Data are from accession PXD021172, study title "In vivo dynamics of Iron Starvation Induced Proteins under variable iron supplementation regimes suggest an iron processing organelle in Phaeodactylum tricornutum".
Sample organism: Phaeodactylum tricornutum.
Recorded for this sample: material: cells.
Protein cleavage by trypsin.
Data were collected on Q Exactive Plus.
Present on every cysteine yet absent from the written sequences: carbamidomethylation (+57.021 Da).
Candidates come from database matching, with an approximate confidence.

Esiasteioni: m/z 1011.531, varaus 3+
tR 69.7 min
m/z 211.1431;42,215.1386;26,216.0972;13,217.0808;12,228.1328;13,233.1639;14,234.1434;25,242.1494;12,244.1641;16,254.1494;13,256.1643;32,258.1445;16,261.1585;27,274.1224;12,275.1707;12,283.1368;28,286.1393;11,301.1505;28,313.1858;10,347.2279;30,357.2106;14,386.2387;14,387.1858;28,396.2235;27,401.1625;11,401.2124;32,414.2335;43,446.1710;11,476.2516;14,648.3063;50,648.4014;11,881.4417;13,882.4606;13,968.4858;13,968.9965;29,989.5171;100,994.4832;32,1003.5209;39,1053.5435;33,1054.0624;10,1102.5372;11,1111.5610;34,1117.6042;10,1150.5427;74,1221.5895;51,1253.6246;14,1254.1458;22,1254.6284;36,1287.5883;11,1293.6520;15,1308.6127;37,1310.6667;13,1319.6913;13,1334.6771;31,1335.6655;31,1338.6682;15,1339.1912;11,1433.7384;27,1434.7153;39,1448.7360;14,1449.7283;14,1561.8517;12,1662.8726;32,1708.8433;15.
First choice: AAITGIDGIDGICLTIETTKPEDSTILSK
Probability correct: 99%
Calculated monoisotopic mass: 3031.5635 Da
Bonds covered: 13 of 28
Protein match: Plastid lipid-associated protein/fibrillin conserved domain-containing protein (PTTT1_LOCUS7408, A0A8J9RZW3)
Organism: Phaeodactylum tricornutum
Measured neutral mass: 3031.571 Da
Annotated peaks: 234.1434 is y2; 256.1643 is b3; 286.1393 is int GID; 347.2279 is y3; 357.2106 is b4; 386.2387 is a5; 387.1858 is int TGID; 396.2235 is b5-H2O; 401.1625 is int DGID; 414.2335 is b5; 446.1710 is int DGIC; 968.4858 is y17++; 989.5171 is y9; 1053.5435 is y19++; 1102.5372 is y20-NH3++; 1117.6042 is y10; 1253.6246 is y23++; 1319.6913 is y12; 1334.6771 is b26-H2O++; 1338.6682 is y25++; 1434.7153 is b28-H2O++; 1448.7360 is y13; 1449.7283 is y13 isotope; 1662.8726 is y15